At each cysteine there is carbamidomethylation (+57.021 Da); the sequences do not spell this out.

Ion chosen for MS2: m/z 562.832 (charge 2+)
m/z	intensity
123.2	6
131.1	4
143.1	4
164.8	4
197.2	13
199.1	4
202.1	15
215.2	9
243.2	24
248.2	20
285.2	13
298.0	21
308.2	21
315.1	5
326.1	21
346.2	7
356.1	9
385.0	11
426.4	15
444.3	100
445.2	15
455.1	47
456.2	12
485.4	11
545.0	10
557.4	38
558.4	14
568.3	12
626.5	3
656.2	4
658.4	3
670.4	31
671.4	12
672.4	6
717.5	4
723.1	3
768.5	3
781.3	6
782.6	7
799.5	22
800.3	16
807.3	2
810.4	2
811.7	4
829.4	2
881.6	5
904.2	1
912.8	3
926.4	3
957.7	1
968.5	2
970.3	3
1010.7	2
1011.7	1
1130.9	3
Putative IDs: {"(-17.03)-QTIELIPVTK": "99%"}
Modified residues: cyclisation to pyroglutamate on the N-terminus
Formula: C52H89N11O16
Calculated monoisotopic mass: 1123.6489 Da
Bond coverage: 5 of 9
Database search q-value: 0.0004
Neutral mass: 1123.649 Da
Residues whose order the peaks leave open: Q1-I3, P7-V8, T9-K10
Explained peaks: 444.3 y4+; 455.1 b4+; 557.4 y5+; 670.4 y6+; 799.5 y7+; 308.2 b3-H2O+; 326.1 b3+; 298.0 a3+; 248.2 y2+; 445.2 y4+ isotope; 558.4 y5+ isotope; 568.3 b5+; 456.2 b4+ isotope; 671.4 y6+ isotope; 782.6 y7-NH3+

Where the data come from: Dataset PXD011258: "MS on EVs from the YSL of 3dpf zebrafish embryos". Taxonomy: Danio rerio. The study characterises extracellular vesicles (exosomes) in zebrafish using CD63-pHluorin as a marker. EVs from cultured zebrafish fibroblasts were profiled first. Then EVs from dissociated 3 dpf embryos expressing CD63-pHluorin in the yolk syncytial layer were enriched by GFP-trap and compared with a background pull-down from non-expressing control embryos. Experimental condition: material: extracellular vesicles. The digestion used trypsin. Note that the data were acquired on LTQ Orbitrap with HCD fragmentation. Fragment m/z values are accurate only to about 0.5.